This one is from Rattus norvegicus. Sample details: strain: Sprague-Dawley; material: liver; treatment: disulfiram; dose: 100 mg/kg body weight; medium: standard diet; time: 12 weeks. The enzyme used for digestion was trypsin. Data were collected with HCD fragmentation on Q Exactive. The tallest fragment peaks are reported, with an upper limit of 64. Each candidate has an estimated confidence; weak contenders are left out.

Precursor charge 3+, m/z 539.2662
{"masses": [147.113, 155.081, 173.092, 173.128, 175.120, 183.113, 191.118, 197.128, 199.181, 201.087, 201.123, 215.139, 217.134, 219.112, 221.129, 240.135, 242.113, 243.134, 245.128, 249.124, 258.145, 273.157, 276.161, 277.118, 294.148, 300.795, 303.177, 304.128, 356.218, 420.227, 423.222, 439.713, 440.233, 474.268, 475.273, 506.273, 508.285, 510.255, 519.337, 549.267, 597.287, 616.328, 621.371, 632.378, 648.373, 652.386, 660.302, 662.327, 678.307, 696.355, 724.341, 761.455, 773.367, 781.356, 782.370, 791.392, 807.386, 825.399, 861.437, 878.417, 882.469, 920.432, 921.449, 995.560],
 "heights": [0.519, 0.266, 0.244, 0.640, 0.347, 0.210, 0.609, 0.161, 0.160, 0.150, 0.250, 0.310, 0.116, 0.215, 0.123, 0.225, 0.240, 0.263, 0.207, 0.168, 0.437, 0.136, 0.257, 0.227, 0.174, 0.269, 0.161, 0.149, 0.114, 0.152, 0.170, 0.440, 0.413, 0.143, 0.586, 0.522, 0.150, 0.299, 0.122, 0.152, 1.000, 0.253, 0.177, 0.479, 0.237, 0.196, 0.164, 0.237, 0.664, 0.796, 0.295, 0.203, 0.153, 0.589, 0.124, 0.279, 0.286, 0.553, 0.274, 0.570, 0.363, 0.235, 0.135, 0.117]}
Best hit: SGKFEELEVSSFEK
How sure: 99%
Also possible: none in contention
Elemental formula: C72H110N16O26 | Matched intensity: 32% | Backbone bonds with an ion: 10 of 13 | From protein: 3-dehydrosphinganine reductase (Kdsr, A0A8I6AMK1) | Organism: Rattus norvegicus | Neutral mass: 1614.777 Da | Stretches of unproven order: S1-K3, F12-E13
Peaks accounted for: y5 (597.287), y6 (696.355), b6 (678.307), y7 (825.399), y1 (147.113), y2-H2O (258.145), y4 (510.255), y7-H2O (807.386), b7 (791.392), b8 (920.432), y3 (423.222), b6-H2O (660.302), b5 (549.267), b4 (420.227), b3 (273.157), y8-NH3 (921.449)
Likely also present: KLEHLITELVHQR, 3+, precursor 539.31. Ions: y1 (175.120), y2 (303.177), y3 (440.233), b4 (508.285), b5 (621.371), y5 (652.386), y8 (995.560)